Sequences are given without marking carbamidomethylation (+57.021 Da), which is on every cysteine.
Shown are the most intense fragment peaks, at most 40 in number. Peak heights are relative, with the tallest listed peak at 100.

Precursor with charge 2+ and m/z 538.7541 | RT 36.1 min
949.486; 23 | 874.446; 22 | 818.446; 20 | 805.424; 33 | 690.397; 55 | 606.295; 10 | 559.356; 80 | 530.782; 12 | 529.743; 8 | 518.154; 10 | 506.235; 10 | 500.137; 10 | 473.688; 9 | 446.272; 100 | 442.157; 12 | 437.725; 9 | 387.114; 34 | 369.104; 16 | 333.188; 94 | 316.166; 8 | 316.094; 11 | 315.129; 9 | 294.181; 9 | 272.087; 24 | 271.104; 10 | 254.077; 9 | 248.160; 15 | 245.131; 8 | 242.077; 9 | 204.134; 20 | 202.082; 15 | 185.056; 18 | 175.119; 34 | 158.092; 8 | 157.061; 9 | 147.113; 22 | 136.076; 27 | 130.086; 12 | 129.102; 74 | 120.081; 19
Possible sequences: {"SN[Ammonia-loss]SDMLIGTR": "70%"}
Fragment matches: 157.061 -> a2+; 158.092 -> y1-NH3+; 175.119 -> y1+; 185.056 -> b2+; 245.131 -> internal ML; 254.077 -> b3-H2O+; 272.087 -> b3+; 333.188 -> y3+; 369.104 -> b4-H2O+; 387.114 -> b4+; 437.725 -> y8-H2O++; 446.272 -> y4+; 518.154 -> b5+; 559.356 -> y5+; 690.397 -> y6+; 805.424 -> y7+; 874.446 -> y8-H2O+

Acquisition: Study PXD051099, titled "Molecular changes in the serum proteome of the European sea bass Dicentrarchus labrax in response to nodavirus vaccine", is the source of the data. The sample material stems from Dicentrarchus labrax. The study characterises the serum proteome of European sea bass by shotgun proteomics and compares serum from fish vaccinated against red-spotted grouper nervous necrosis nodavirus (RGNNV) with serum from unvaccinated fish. Sample details: material: blood serum. Proteins were subjected to digestion with trypsin. Note that the instrument was Orbitrap Exploris 480.